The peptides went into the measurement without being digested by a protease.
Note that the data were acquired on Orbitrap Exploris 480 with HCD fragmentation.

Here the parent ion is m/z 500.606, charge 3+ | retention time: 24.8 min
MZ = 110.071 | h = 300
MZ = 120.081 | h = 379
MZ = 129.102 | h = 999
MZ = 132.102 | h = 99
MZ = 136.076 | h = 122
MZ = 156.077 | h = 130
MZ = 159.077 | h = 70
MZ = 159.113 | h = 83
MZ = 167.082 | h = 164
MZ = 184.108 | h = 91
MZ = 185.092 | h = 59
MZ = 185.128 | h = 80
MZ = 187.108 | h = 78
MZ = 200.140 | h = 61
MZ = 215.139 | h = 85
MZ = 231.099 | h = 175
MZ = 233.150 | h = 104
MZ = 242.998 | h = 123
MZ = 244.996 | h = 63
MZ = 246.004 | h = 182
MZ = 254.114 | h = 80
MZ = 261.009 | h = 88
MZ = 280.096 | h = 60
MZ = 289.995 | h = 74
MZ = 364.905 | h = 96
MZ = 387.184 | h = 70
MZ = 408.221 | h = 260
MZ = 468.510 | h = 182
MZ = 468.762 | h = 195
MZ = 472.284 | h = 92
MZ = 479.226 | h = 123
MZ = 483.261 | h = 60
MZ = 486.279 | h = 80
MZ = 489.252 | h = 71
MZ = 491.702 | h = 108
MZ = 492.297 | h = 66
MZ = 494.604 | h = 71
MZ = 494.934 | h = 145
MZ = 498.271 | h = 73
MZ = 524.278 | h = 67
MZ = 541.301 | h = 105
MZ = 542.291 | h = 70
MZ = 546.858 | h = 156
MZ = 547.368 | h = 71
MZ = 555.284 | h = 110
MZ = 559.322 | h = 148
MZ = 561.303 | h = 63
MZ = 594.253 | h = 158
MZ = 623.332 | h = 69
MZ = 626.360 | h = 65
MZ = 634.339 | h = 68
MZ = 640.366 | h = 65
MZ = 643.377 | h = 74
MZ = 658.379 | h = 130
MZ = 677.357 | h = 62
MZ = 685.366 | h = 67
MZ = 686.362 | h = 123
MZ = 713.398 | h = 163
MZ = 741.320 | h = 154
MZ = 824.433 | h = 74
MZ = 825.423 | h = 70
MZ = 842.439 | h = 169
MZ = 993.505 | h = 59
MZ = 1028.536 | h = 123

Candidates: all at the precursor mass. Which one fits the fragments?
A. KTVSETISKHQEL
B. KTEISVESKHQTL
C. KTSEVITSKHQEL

Answer: B (KTEISVESKHQTL). Tally of matched b and y ions: 2 for A, 11 for B and 4 for C.

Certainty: 0.99
Fragment ions:
  132.102 y1
  233.150 y2
  498.271 y4
  626.360 y5
  713.398 y6
  842.439 y7
  1028.536 y9
  686.362 y12^2+
  472.284 b4
  658.379 b6
  634.339 b11^2+
  215.139 y2-H2O
  824.433 y7-H2O
  825.423 y7-NH3
  677.357 y12-H2O^2+
  541.301 b5-H2O
  542.291 b5-NH3
  640.366 b6-H2O
  561.303 b10-H2O^2+
  494.604 parent-H2O^3+
  494.934 parent-NH3^3+
  110.071 imm(H)